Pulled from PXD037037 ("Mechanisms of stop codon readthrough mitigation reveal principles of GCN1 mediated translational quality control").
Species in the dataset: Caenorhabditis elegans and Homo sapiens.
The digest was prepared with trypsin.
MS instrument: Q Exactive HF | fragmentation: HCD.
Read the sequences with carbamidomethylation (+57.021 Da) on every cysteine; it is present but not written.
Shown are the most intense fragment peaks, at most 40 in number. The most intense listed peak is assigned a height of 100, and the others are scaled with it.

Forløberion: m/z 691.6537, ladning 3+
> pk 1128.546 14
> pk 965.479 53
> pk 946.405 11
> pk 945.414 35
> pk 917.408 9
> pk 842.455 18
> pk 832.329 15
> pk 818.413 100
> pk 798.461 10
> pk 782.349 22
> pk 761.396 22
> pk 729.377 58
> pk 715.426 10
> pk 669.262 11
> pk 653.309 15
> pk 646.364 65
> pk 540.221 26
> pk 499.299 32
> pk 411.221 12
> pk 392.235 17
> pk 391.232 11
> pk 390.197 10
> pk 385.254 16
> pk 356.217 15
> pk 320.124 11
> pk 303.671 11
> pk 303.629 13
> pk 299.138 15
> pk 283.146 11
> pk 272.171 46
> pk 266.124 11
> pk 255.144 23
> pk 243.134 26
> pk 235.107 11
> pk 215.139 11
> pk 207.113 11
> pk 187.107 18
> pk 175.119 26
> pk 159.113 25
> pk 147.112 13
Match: ICHQ[Deamidated]IEYYFGDFNLPR
Confidence in the match: 95%
PTMs: deamidation on Q4
Molecular formula: C96H133N23O27S
Monoisotopic mass: 2071.9462 Da
Mass error: -3.3 ppm
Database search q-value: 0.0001
Source protein: Lupus La protein (SSB, P05455)
Position in protein: 17-32
Species: Homo sapiens
Peaks accounted for: 175.119 = y1+; 215.139 = internal-Q[Deamidated]I-CO; 243.134 = internal-Q[Deamidated]I; 255.144 = y2-NH3+; 272.171 = y2+; 320.124 = internal-FGD; 385.254 = y3+; 499.299 = y4+; 540.221 = b4+; 646.364 = y5+; 653.309 = b5+; 761.396 = y6+; 782.349 = b6+; 818.413 = y7+; 945.414 = b7+; 965.479 = y8+; 1128.546 = y9+